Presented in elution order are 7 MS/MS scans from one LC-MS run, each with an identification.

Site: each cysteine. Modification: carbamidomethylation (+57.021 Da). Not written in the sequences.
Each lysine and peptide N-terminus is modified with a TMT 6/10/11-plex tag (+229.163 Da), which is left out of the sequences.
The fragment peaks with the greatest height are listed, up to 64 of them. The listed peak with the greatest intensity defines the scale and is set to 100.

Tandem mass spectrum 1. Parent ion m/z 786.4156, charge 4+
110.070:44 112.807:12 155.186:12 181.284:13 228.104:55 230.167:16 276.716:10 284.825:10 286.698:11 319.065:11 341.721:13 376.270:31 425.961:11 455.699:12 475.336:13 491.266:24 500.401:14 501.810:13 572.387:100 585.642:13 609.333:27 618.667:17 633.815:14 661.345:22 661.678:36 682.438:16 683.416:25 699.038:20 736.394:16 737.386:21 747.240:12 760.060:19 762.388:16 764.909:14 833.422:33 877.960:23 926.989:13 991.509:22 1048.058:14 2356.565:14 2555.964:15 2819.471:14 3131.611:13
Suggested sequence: AFEGQAHSGKGPAGVELNSM(ox)QPVK
Estimated probability: 90%
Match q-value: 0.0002
Neutral mass: 3141.633 Da
Order taken from the database: A1-Q5, H7-K10, P12-V15, N18-Q21
Peaks accounted for:
y3 572.387
imm. H 110.070
b16 3+ isotope 661.678
b6 833.422
y1 376.270
y4-NH3 683.416
b10 3+ 491.266
b16 2+ 991.509
b16 3+ 661.345
b17 3+ 699.038
cleaved tag 230.167
y4-H2O 682.438
b5 762.388
b10 2+ 736.394
b17 2+ 1048.058
b11 2+ 764.909
b15 2+ 926.989
y2 475.336
y3 2+ 286.698

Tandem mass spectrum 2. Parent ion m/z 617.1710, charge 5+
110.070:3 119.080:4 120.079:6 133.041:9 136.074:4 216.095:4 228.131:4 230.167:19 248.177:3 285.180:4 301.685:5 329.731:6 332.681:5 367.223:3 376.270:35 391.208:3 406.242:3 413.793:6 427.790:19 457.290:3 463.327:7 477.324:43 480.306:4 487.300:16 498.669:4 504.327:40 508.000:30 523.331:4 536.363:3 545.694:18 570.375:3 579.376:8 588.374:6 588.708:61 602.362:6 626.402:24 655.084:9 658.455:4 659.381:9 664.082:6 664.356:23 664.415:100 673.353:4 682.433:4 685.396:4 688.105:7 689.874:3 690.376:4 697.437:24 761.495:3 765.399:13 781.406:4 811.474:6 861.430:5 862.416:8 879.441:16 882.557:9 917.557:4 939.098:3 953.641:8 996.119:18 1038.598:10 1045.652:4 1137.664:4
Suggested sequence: AKPVVPNKIEINVLNTCQK
Estimated probability: 99%
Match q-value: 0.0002
Neutral mass: 3080.819 Da
Order taken from the database: A1-K2, P3-V4, P6-K8
Peaks accounted for:
b12 3+ 664.415
b10 3+ 588.708
b5 2+ 477.324
y2 504.327
y1 376.270
b8 3+ 508.000
b13 3+ 697.437
b11 3+ 626.402
y3 664.356
cleaved tag 230.167
b4 2+ 427.790
b12 2+ 996.119
b9 3+ 545.694
y5 879.441
y2-NH3 487.300
y4 765.399
imm. C(cam) 133.041
b10 2+ 882.557
b5 953.641
y5-NH3 862.416
b2 2+ 329.731
int PNKIE 811.474
y3 2+ 332.681
y5-H2O 861.430
b2 658.455
b13 2+ 1045.652
int NT 216.095
int IN 228.131
int PNKI 682.433
b11 2+ 939.098
b8 2+ 761.495

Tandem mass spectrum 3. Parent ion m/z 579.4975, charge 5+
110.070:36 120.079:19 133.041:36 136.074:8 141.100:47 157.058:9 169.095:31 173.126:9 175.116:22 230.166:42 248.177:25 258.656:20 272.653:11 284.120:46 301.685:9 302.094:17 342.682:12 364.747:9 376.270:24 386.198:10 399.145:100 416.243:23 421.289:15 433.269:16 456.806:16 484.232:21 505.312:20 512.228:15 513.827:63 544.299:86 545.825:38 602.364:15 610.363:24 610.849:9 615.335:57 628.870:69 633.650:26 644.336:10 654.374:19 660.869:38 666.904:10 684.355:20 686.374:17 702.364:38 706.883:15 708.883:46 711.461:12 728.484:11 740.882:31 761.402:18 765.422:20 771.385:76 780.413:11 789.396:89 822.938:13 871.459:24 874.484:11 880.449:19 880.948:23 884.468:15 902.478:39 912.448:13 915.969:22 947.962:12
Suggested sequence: WQASSLPADDLCTENAIM(ox)LKR
Estimated probability: 99%
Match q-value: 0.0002
Neutral mass: 2892.451 Da
Order taken from the database: D9-L11, T13-E14, N15-K20
Peaks accounted for:
int PADD 399.145
b5 789.396
b2 544.299
b5-H2O 771.385
y9-CH4SO 2+ 628.870
y7-CH4SO 2+ 513.827
b3 615.335
y10-CH4SO 2+ 708.883
int PAD 284.120
cleaved tag 230.166
b6 902.478
b4 702.364
y7 2+ 545.825
y9 2+ 660.869
imm. C(cam) 133.041
y10 2+ 740.882
b1 416.243
y13-CH4SO 2+ isotope 880.948
y14-CH4SO 2+ 915.969
y1 175.116
b4-H2O 684.355
y13-CH4SO 2+ 880.449
a5 761.402
int ADD 302.094
int PADDL 512.228
b6-H2O 884.468
y13 2+ 912.448
y14 2+ 947.962
a6 874.484
y4-CH4SO 728.484

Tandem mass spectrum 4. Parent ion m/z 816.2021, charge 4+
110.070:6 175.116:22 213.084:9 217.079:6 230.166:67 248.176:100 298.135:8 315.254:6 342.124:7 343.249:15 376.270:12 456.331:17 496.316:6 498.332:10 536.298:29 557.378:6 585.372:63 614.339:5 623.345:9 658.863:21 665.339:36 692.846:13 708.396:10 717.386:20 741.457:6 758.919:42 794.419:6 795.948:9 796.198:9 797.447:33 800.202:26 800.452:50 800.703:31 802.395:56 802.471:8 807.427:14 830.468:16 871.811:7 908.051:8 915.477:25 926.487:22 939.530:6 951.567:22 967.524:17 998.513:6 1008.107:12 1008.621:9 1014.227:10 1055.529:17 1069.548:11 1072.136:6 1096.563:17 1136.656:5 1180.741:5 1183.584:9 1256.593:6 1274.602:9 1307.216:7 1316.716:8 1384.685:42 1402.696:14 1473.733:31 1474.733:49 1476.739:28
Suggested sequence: LLEPDEEQLSNYKLEM(ox)KPLLR
Estimated probability: 90%
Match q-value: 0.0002
Neutral mass: 3260.779 Da
Order taken from the database: P4-D5, L9-K17, P18-L20
Peaks accounted for:
cleaved tag 230.166
b3 585.372
parent-CH4SO 4+ isotope 800.452
b5 797.447
parent-CH4SO 4+ 2nd isotope 800.703
parent-CH4SO 4+ 800.202
b6 926.487
y1 175.116
b7 1055.529
b2 456.331
b1 343.249
y4 498.332
b8 1183.584
a3 557.378
a1 315.254
y8-CH4SO 1180.741

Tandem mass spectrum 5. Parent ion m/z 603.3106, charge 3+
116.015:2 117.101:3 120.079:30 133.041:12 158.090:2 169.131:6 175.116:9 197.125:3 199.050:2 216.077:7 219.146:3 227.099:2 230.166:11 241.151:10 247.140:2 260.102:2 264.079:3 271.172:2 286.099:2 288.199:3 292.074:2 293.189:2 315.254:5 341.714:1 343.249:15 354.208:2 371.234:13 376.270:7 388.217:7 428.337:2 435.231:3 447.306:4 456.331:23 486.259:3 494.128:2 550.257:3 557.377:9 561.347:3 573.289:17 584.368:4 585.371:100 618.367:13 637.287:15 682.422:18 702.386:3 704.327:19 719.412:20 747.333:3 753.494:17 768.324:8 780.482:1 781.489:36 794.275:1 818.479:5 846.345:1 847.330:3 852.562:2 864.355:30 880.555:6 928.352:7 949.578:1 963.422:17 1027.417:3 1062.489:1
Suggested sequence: LLEPVVCMSDM(ox)LR
Estimated probability: 99%
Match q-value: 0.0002
Neutral mass: 1806.910 Da
Order taken from the database: none
Peaks accounted for:
b3 585.371
b5 781.489
y7-CH4SO 864.355
b2 456.331
y6-CH4SO 704.327
b4 682.422
y5-CH4SO 573.289
a5 753.494
y8-CH4SO 963.422
b1 343.249
y5 637.287
y3-CH4SO 371.234
imm. C(cam) 133.041
cleaved tag 230.166
y1 175.116
a3 557.377
y6 768.324
y7 928.352
b6 880.555
int PV-CO 169.131
a1 315.254
y2 288.199
y4-CH4SO 486.259
int PV 197.125
y3 435.231
int CM-CO 264.079
y8 1027.417
y4 550.257
a2 428.337
int VC 260.102
y1-NH3 158.090
a6 852.562
int CM 292.074
int CMSD 494.128
int EP 227.099
y2-NH3 271.172
y9-CH4SO 1062.489

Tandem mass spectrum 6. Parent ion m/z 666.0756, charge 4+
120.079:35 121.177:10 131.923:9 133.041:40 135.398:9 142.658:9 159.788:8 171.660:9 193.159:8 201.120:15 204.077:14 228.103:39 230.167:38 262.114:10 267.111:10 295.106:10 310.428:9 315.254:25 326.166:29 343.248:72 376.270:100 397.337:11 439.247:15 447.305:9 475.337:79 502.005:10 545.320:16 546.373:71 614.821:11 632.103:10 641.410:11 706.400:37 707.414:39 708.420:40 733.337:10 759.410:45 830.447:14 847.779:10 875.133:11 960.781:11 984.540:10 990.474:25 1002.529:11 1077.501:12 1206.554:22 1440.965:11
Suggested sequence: LWVDSCSEM(ox)FGGLDICAVK
Estimated probability: 90%
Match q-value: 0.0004
Neutral mass: 2660.273 Da
Order taken from the database: W2-S5, M9-I15
Peaks accounted for:
y1 376.270
y2 475.337
b1 343.248
y3 546.373
imm. C(cam) 133.041
cleaved tag 230.167
y4 706.400
imm. F 120.079
a1 315.254
b6 990.474
b8 1206.554
b5 830.447
b7 1077.501
int M(ox)F 295.106
int FGG 262.114
int M(ox)F-CO 267.111

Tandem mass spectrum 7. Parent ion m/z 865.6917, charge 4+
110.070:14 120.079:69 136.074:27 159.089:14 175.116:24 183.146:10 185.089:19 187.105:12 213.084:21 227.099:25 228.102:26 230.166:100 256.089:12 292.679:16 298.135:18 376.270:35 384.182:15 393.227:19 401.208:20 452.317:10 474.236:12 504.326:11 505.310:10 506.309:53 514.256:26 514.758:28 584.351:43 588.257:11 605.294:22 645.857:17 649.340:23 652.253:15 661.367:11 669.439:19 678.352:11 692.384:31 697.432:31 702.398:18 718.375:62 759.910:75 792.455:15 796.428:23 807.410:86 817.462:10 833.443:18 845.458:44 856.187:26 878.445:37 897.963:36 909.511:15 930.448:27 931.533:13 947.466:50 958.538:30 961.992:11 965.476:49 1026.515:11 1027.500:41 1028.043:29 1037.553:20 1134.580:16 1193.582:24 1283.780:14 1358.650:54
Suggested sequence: YLWDASVEPDPEKIPSFPPDLGFPER
Estimated probability: 99%
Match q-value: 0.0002
Neutral mass: 3458.738 Da
Order taken from the database: V7-E8, P9-D10, P11-I14, P15-F17, P19-D20, G22-F23, P24-E25
Peaks accounted for:
cleaved tag 230.166
b4 807.410
imm. F 120.079
y6 718.375
y12 1358.650
b2 506.309
b6-H2O 947.466
b6 965.476
int PEK 584.351
y9 1027.500
b5 878.445
int PEKI 697.432
b3 692.384
y16 2+ 1028.043
y9 2+ isotope 514.758
imm. Y 136.074
y8 930.448
y9 2+ 514.256
int EP 227.099
b8 1193.582
y1 175.116
int PDPEK 796.428
y5 605.294
int PD 213.084
y3 401.208
int PS 185.089
b1 393.227
b16-H2O 2+ 1134.580
int PDPEKI 909.511
y3-NH3 384.182
imm. W 159.089
int SV 187.105

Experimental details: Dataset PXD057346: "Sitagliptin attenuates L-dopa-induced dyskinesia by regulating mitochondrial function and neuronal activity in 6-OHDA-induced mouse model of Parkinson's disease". The sample was prepared from Mus musculus. Recorded for this sample: run type: fraction series; material: striatum; mixed conditions: vehicle + L-dopa and sitagliptin + L-dopa; fraction: fraction 07. Digestion enzyme: trypsin. Acquisition details: instrument Orbitrap Exploris 240, fragmentation HCD.